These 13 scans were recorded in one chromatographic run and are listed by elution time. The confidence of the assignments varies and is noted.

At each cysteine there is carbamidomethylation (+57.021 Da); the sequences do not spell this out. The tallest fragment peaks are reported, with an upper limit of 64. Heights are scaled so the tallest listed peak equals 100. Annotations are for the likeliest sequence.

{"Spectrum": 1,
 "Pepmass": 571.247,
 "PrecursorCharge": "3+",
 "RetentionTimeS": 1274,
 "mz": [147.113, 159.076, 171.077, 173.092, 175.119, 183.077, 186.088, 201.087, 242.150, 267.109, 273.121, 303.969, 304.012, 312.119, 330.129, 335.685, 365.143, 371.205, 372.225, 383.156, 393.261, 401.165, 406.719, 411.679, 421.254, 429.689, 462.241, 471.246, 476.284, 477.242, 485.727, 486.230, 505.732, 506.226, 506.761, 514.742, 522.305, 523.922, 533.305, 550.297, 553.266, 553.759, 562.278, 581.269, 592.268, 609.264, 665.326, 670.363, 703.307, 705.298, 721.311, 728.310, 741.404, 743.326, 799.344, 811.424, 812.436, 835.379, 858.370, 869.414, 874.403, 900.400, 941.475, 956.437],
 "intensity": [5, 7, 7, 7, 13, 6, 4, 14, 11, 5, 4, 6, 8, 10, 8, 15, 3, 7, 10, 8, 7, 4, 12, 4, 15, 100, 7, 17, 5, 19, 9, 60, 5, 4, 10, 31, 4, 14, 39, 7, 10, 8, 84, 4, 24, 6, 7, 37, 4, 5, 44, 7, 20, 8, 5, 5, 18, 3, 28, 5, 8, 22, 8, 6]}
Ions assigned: -
Proposed peptides: no reliable match

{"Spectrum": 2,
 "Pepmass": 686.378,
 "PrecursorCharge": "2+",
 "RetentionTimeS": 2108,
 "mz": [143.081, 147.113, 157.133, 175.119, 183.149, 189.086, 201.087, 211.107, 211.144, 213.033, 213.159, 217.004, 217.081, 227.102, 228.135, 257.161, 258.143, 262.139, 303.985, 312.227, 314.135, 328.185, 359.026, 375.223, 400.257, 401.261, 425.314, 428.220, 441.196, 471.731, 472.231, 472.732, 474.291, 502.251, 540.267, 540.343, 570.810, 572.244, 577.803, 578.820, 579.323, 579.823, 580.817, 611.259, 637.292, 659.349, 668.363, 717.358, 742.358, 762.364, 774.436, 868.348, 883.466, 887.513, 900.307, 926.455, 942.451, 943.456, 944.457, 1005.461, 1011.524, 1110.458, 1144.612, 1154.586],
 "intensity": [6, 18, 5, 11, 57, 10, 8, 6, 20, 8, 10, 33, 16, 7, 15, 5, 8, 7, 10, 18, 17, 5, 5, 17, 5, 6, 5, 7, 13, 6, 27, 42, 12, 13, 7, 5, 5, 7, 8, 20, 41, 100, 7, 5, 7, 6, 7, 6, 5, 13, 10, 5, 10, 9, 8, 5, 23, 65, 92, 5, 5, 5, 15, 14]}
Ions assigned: 147.113 y1 | 774.436 y7 | 887.513 y8 | 1144.612 y10 | 228.135 b2 | 211.107 b2-NH3
Proposed peptides:
#1 VQEQLGDDVIKK (tentative)

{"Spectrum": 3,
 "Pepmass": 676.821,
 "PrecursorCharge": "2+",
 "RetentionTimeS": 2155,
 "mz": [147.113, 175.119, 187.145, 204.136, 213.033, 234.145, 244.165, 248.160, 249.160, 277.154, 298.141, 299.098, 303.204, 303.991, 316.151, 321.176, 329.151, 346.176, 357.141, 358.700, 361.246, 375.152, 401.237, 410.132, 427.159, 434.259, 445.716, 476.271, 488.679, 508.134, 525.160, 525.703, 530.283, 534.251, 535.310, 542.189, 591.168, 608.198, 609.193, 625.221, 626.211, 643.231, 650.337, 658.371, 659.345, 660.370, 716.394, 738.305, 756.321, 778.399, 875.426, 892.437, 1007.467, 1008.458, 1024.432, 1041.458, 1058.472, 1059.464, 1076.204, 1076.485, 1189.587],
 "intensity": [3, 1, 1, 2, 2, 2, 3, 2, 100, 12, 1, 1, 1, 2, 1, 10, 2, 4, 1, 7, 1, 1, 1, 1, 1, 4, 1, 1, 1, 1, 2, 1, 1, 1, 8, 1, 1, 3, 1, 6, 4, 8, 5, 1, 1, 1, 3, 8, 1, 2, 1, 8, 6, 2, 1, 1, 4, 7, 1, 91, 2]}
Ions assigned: -
Proposed peptides: unidentified

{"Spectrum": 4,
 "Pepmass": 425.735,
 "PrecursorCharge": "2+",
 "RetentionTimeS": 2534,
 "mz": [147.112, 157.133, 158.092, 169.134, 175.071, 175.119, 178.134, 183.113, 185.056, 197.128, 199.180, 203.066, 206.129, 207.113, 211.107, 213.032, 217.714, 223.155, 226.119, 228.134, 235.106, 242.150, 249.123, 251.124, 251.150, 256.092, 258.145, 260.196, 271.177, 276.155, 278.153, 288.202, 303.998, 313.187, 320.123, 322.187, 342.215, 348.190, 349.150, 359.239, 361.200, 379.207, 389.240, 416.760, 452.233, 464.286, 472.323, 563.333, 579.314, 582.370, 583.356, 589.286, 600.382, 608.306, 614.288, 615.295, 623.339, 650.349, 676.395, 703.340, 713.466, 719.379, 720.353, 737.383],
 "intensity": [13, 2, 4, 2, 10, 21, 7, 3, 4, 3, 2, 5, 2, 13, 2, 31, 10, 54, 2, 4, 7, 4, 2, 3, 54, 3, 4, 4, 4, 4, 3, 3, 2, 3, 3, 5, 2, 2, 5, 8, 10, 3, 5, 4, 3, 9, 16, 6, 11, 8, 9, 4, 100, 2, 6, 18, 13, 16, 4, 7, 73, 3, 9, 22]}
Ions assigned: 147.112 y1 | 276.155 y2 | 389.240 y3 | 623.339 y5 | 737.383 y6 | 228.134 b2 | 258.145 y2-H2O | 719.379 y6-H2O | 720.353 y6-NH3 | 211.107 b2-NH3
Proposed peptides:
#1 INSFLEK (leaning)

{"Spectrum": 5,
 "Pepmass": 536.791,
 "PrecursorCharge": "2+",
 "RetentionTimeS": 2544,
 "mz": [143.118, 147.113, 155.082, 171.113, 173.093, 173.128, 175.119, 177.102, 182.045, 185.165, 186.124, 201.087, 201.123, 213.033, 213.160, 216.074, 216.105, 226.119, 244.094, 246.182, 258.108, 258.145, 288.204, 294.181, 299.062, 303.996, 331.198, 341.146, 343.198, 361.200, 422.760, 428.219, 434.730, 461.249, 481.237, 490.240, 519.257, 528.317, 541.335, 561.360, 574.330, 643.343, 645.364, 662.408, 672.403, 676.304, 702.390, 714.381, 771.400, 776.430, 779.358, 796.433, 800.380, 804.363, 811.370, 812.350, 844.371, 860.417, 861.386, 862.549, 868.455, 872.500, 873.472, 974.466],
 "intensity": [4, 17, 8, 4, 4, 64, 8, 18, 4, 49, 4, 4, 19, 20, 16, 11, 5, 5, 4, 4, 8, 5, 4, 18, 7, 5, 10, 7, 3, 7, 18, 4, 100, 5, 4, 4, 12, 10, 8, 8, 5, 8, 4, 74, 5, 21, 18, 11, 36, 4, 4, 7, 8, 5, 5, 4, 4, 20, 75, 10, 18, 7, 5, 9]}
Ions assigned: 175.119 y1 | 461.249 y4 | 574.330 y5 | 645.364 y6 | 702.390 y7 | 872.500 y9 | 201.087 b2 | 258.108 b3 | 428.219 b5 | 481.237 b6-H2O | 173.093 a2
Proposed peptides:
#1 AEGLGALSQAR (fairly confident)
Protein match: Cdc42 effector protein 1 (CDC42EP1, Q17QW1)
Organism: Bos taurus
Order not fixed by the main ion series: A1-E2, S8-A10

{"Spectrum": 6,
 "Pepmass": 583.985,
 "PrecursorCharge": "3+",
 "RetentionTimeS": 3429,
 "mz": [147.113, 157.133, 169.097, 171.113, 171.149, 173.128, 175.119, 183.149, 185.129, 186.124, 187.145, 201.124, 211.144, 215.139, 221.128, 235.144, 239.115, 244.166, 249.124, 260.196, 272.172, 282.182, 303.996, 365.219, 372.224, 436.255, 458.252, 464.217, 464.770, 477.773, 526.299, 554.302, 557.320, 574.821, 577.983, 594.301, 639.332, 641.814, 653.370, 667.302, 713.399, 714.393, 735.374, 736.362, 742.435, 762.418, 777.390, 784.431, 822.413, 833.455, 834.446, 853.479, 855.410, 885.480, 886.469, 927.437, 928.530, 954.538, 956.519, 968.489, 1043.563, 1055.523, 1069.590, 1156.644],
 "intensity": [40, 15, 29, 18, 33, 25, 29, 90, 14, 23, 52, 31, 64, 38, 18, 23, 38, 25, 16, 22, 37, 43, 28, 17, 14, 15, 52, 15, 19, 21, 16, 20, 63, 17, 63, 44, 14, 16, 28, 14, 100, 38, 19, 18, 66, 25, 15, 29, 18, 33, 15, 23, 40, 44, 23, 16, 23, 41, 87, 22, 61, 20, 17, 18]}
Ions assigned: 175.119 y1 | 594.301 y5 | 201.124 b2 | 956.519 b9 | 1156.644 b11 | 777.390 y7-NH3 | 173.128 a2 | 928.530 a9 | 577.983 p-H2O³⁺
Proposed peptides:
#1 TVGFRPQGITVQFSGR (doubtful)
Probable co-eluting peptide: LSISETYDLK, 2+, precursor 584.81. Ions: 147.113 y1 | 260.196 y2 | 639.332 y5 | 855.410 y7 | 968.489 y8 | 1055.523 y9

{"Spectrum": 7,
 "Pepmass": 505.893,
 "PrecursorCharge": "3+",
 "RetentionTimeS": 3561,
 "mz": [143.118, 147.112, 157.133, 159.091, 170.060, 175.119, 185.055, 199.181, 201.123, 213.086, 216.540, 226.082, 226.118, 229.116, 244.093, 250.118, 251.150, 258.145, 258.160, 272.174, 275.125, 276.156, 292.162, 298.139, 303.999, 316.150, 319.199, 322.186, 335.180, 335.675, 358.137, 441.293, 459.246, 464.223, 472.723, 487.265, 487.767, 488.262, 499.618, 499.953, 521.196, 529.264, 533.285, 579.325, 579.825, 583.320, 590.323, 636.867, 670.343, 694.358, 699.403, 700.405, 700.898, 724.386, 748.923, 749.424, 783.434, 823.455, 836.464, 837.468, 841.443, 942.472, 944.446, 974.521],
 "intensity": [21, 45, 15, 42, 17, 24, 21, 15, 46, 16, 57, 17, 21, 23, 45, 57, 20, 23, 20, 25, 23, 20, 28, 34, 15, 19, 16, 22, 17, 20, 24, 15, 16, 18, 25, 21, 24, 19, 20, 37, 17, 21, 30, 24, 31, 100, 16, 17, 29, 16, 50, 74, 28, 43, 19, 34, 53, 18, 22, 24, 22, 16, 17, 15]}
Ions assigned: -
Proposed peptides: no confident match

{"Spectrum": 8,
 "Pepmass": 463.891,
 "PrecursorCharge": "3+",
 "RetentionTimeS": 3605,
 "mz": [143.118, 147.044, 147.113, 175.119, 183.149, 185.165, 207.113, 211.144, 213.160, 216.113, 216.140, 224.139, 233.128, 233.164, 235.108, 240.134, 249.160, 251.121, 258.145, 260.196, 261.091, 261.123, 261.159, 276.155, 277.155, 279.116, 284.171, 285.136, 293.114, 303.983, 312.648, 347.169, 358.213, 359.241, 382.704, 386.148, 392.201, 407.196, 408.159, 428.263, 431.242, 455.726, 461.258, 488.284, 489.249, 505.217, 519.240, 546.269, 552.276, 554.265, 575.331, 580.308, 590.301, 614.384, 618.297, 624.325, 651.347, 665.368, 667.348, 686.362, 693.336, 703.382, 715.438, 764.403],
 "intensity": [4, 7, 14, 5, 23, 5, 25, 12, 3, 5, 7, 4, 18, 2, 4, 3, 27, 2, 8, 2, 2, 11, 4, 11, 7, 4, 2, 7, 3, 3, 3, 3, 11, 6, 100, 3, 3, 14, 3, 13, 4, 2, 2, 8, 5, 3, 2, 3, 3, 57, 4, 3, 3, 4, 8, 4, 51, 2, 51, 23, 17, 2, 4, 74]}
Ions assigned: 147.113 y1 | 260.196 y2 | 624.325 y5 | 285.136 b2 | 505.217 b4
Proposed peptides:
#1 FHYGFNSNYLK (tentative)
Probable co-eluting peptide: YPIFMEK, 2+, precursor 464.24. Ions: 261.123 b2 | 276.155 y2 | 407.196 y3 | 554.265 y4 | 667.348 y5 | 764.403 y6

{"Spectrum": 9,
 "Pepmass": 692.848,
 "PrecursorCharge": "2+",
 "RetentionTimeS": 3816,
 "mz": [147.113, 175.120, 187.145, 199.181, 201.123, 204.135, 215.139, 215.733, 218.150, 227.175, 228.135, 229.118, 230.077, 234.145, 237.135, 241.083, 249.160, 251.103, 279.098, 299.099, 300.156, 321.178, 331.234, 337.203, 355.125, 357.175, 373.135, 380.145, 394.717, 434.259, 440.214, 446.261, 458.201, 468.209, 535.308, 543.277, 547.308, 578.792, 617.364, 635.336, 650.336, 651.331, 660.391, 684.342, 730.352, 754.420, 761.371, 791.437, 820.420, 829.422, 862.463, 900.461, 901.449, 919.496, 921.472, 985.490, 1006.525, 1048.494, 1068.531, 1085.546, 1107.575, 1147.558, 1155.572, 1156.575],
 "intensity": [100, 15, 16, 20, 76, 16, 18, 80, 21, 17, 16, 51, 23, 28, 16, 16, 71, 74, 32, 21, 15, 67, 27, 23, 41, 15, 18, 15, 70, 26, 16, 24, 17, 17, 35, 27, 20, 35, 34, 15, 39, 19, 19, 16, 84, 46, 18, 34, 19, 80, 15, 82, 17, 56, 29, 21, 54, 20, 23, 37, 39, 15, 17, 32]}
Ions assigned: -
Proposed peptides: unidentified
Seems to contain ions of: DYTSGAMLTGELK, 2+, precursor 693.34. Ions: 147.113 y1 | 279.098 b2 | 380.145 b3 | 446.261 y4 | 547.308 y5 | 660.391 y6 | 791.437 y7 | 919.496 y9 | 1006.525 y10 | 1107.575 y11

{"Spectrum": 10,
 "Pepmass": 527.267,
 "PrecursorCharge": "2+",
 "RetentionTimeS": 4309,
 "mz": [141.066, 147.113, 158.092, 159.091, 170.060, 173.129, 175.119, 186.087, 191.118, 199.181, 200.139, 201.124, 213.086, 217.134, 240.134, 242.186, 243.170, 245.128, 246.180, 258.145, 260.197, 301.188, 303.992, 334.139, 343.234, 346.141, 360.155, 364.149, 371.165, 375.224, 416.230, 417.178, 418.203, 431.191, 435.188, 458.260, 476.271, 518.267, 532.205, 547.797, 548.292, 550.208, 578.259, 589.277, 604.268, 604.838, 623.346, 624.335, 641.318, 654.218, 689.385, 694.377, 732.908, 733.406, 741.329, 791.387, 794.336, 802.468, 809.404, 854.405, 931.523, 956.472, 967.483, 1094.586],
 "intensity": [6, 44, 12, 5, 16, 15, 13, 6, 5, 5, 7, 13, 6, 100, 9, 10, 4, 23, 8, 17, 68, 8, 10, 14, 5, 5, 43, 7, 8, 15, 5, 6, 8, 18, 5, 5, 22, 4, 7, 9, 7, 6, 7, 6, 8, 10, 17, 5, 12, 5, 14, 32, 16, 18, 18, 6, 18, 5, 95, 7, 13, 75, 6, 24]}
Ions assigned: -
Proposed peptides: no reliable match

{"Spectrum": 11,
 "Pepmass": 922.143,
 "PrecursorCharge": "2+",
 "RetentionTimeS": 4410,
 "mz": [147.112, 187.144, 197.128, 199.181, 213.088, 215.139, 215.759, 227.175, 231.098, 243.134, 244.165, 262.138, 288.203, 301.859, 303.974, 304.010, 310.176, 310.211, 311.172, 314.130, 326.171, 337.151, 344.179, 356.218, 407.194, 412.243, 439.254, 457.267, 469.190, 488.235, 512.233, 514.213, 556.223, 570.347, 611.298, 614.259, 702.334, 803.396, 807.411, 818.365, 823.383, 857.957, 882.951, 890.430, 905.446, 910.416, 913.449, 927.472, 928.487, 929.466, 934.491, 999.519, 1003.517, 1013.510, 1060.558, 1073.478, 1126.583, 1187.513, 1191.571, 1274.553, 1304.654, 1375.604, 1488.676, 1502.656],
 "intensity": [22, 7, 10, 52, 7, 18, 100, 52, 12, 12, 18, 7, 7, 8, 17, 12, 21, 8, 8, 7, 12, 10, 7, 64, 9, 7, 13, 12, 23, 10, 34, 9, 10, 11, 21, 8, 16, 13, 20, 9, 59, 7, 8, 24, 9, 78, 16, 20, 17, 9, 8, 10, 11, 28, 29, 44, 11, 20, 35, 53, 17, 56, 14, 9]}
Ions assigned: -
Proposed peptides: no peptide assigned
Seems to contain ions of: LLELTSNYSPDVSDYK, 2+, precursor 922.46. Ions: 147.112 y1 | 227.175 b2 | 310.176 y2 | 356.218 b3 | 512.233 y4 | 570.347 b5 | 823.383 y7 | 910.416 y8 | 934.491 b8 | 1073.478 y9 | 1187.513 y10 | 1274.553 y11 | 1375.604 y12 | 1488.676 y13

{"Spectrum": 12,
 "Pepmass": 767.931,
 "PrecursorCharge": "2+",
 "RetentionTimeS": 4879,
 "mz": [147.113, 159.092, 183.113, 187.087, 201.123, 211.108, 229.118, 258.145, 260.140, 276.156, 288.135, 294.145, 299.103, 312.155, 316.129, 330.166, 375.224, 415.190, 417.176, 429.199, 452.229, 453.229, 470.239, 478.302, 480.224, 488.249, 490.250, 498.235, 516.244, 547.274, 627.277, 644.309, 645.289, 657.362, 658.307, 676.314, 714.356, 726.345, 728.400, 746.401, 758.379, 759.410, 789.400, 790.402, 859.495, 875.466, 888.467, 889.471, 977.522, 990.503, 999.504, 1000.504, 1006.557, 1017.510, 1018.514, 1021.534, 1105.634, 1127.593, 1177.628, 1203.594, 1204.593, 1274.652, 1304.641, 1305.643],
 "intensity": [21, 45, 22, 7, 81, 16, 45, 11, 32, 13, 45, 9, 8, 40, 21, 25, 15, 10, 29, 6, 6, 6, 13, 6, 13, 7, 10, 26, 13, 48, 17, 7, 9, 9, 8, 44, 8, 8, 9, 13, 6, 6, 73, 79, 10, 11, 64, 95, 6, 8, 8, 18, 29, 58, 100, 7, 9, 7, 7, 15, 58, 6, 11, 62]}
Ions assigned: -
Proposed peptides: unassigned
Seems to contain ions of: EVTWEVLEGDVEK, 2+, precursor 766.88. Ions: 147.113 y1 | 229.118 b2 | 276.156 y2 | 330.166 b3 | 375.224 y3 | 490.250 y4 | 516.244 b4 | 547.274 y5 | 645.289 b5 | 676.314 y6 | 789.400 y7 | 888.467 y8 | 1017.510 y9 | 1203.594 y10 | 1304.641 y11

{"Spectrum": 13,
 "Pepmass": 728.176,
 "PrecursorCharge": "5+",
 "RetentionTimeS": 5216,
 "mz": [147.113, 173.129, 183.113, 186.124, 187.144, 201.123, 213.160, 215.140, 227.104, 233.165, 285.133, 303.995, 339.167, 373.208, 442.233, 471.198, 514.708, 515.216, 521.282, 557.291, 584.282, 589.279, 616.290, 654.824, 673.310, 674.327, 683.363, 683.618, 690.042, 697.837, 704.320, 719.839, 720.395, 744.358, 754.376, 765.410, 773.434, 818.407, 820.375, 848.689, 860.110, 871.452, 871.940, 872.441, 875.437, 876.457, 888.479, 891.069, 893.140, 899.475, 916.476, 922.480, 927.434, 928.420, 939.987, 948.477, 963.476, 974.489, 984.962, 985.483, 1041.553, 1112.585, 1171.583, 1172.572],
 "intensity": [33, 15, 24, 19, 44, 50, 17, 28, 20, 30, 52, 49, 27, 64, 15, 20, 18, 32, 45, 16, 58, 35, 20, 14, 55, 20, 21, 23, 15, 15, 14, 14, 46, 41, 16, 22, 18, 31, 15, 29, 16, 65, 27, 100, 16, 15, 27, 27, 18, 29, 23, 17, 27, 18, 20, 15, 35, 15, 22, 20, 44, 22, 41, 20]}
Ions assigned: 147.113 y1 | 373.208 y3 | 616.290 y6 | 673.310 y7 | 744.358 y8 | 765.410 y15²⁺ | 871.452 y17²⁺ | 893.140 y25³⁺ | 948.477 b17²⁺ | 922.480 b25³⁺ | 1171.583 y12-H2O | 1172.572 y12-NH3 | 339.167 b3-H2O | 697.837 b13-H2O²⁺ | 754.376 b14-H2O²⁺ | 818.407 b15-H2O²⁺ | 875.437 b16-NH3²⁺ | 939.987 b17-NH3²⁺ | 201.123 a2
Proposed peptides:
#1 EVQGQPLAHSLHDLQLEPDARLFVAQAGGADPEK (fairly confident)
Protein match: Collagen type XVIII alpha 1 chain (COL18A1, F1N6W9)
Organism: Bos taurus
Order not fixed by the main ion series: E1-H9, S10-E17, P18-D19, A20-A25, G29-D31, P32-E33

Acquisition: The origin of the sample is Bos taurus. Sample details: material: testes parenchyma. enzyme=trypsin. Data were collected with HCD fragmentation on Q Exactive.